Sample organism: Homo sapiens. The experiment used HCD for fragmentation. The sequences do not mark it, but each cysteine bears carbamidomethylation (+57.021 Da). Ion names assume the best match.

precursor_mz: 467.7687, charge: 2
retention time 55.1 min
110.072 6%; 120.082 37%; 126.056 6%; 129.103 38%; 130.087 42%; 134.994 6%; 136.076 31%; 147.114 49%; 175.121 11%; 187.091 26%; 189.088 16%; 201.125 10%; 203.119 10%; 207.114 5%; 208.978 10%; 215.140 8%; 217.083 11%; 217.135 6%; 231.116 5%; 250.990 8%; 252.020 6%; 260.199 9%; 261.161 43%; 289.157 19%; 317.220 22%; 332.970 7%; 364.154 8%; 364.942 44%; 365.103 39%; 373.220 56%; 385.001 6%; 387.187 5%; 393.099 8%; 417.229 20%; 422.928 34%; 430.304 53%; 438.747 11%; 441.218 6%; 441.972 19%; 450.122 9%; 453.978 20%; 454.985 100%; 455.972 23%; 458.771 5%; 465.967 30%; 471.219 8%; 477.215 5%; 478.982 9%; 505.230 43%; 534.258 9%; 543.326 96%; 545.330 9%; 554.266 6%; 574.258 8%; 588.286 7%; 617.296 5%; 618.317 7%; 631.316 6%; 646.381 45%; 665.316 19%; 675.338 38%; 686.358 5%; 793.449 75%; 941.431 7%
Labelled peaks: 120.082 imm F; 129.103 y1-H2O+; 130.087 y1-NH3+; 147.114 y1+; 260.199 y2+; 261.161 a2+; 289.157 b2+; 364.154 FTD internal; 387.187 TDGI internal; 430.304 y4+; 505.230 b4+; 545.330 y5+; 646.381 y6+; 675.338 b6+; 793.449 y7+
Proposed peptides: {"(+42.01)-VFTDGIIK": "confident"}
PTMs: acetylation on the N-terminus
Calculated mass: 933.5171 Da
Precursor error: +6.1 ppm
Order not shown by the fragments: G5-I6